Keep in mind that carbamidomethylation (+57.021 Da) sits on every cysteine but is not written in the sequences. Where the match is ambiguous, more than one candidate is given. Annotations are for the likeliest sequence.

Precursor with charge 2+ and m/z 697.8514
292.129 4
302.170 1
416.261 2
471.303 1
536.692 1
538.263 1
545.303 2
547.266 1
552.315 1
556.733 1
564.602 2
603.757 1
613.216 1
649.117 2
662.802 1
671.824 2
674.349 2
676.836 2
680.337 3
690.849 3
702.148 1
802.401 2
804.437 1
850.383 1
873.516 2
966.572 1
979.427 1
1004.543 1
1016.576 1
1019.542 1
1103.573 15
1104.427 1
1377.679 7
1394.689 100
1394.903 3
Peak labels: precursor 1394.689, y8 1103.573, b2 292.129, y4 545.303, y5 674.349, y3 416.261, y6 802.401, b7 979.427, b6 850.383
Sequence: YQSK[+86.0368]QEELQR
Assignment confidence: fairly confident
Modifications: hydroxyisobutyrylation on K4
Molecular formula: C59H95N17O22
Matched intensity: 74%
Bonds covered: 5 of 9
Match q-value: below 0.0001
Source protein: Dystonin (Dst, Q91ZU6)
Residues the ladder does not order: Y1-Q2, S3-K4, L8-R10

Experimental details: The sample was taken from Mus musculus. The sample: material: kidney. The peptides come from proteins digested with trypsin. The experiment used timsTOF Pro as its mass spectrometer. Fragments with a clear isotope pattern were recalculated as singly charged ions.